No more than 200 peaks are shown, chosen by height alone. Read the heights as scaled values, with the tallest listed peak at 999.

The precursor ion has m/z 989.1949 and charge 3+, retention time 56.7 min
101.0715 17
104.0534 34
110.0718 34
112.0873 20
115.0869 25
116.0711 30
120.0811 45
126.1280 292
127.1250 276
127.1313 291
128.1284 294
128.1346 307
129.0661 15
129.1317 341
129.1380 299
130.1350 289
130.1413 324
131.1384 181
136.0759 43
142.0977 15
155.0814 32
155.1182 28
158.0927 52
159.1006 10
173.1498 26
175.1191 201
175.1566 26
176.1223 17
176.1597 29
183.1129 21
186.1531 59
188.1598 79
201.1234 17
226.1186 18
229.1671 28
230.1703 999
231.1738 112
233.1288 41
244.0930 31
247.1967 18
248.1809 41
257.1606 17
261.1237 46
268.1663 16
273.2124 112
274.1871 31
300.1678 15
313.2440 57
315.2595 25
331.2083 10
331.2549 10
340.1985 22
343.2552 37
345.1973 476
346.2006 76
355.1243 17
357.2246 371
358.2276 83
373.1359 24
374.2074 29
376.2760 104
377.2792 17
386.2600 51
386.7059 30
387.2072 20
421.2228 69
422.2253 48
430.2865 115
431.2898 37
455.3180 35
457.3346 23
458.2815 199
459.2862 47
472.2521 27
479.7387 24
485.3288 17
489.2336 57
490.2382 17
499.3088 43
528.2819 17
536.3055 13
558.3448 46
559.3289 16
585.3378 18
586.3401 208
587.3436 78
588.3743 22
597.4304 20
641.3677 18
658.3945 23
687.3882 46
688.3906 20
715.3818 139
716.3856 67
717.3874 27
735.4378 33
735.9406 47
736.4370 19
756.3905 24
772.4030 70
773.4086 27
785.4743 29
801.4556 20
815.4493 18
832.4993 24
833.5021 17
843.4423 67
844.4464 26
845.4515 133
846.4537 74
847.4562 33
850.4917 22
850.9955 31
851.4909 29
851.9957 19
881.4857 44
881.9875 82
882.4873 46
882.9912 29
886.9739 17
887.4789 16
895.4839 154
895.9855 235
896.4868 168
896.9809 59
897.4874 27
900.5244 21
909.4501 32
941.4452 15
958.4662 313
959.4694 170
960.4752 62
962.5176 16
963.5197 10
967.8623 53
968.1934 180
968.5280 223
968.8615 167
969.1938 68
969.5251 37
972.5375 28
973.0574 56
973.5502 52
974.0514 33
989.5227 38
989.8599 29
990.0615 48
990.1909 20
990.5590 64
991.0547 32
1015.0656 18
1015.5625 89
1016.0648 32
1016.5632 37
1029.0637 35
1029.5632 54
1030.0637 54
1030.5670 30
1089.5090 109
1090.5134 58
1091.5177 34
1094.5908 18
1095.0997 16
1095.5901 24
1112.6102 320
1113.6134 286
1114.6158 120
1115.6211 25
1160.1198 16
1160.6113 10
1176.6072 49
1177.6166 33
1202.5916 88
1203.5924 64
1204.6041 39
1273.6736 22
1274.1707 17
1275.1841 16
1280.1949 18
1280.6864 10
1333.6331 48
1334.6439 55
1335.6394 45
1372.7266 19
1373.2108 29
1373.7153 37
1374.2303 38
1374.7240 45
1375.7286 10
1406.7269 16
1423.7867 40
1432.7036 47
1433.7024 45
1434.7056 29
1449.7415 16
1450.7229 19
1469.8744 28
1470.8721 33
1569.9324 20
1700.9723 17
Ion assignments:
230.1703: whole tag
345.1973: b1
357.2246: y3-64
129.1317: reporter ion
130.1413: reporter ion
1112.6102: y10-64
958.4662: b7
128.1346: reporter ion
129.1380: reporter ion
128.1284: reporter ion
126.1280: reporter ion
127.1313: reporter ion
130.1350: reporter ion
1113.6134: y10-64 M+1
127.1250: reporter ion
895.9855: b12^2+ M+1
586.3401: b3
175.1191: y1
458.2815: b2
131.1384: reporter ion
959.4694: b7 M+1
896.4868: b12^2+ M+2
895.4839: b12^2+
715.3818: b4
845.4515: y7-64
1114.6158: y10-64 M+2
430.2865: a2
231.1738: whole tag M+1
1089.5090: b8
1015.5625: y9-64
1202.5916: b9
358.2276: y3-64 M+1
587.3436: b3 M+1
346.2006: b1 M+1
846.4537: y7-64 M+1
772.4030: b5
421.2228: y3
716.3856: b4 M+1
843.4423: b6
1203.5924: b9 M+1
960.4752: b7 M+2
896.9809: b12^2+ M+3
1090.5134: b8 M+1
489.2336: internal PYLD
1334.6439: b10 M+1
1029.5632: b15^2+ M+1
1030.0637: b15^2+ M+2
967.8623: parent-64^3+
158.0927: y1-17
1176.6072: y10
1333.6331: b10
1432.7036: b11
459.2862: b2 M+1
558.3448: a3
687.3882: a4
1335.6394: b10 M+2
1433.7024: b11 M+1
136.0759: imm(Y)
1204.6041: b9 M+2
1016.5632: y9-64 M+1
431.2898: a2 M+1
1029.0637: b15^2+
1091.5177: b8 M+2
104.0534: imm(M)
847.4562: y7-64 M+2
1177.6166: y10 M+1
1470.8721: y11-64 M+1
909.4501: y7
244.0930: internal GAD
274.1871: y2
1030.5670: b15^2+ M+3
1434.7056: b11 M+2
374.2074: internal LPY
1469.8744: y11-64
717.3874: b4 M+2
773.4086: b5 M+1
472.2521: y4-64
844.4464: b6 M+1
1115.6211: y10-64 M+3
373.1359: internal EGAD
588.3743: internal MVK[+229.1629]
112.0873: imm(R-17)
688.3906: a4 M+1
641.3677: internal PGLPYL
585.3378: y5-64
815.4493: a6
490.2382: internal PYLD M+1
101.0715: imm(Q)
528.2819: internal PGLPY
886.9739: b12-17^2+
257.1606: y2-17
176.1223: y1 M+1
268.1663: internal PGL
887.4789: b12-17^2+ M+1
941.4452: b7-17
Best candidate: [+229.1629]-DIQEGADMLMVK[+229.1629]PGLPYLDM[+15.9949]VR
Estimated probability: 99%
Elemental formula: C125[13C]8H219N29[15N]2O38S3 | Calculated mass: 2964.5529 Da | Precursor mass error: +3.4 ppm | Explained intensity: 74% | Precursor neutral mass: 2964.563 Da

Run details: The analysed material came from Mus musculus. Proteome profiling of tibialis anterior muscle from wild-type C57BL/6 mice and two dystrophin-deficient Duchenne muscular dystrophy models (mdx and mdx52) at three ages, with three mice per group. Each age was analysed as one TMT10 set containing all three genotypes, then fractionated by peptide isoelectric focusing. Conditions of this sample: strain: C57BL/6 background; material: tibialis anterior muscle; health: mixed: healthy and Duchenne muscular dystrophy models; multiplexed genotypes: wild type, mdx, mdx52 (3 mice each); fraction: IEF fraction 27. Digestion: trypsin. Run on Q Exactive, fragmented with HCD.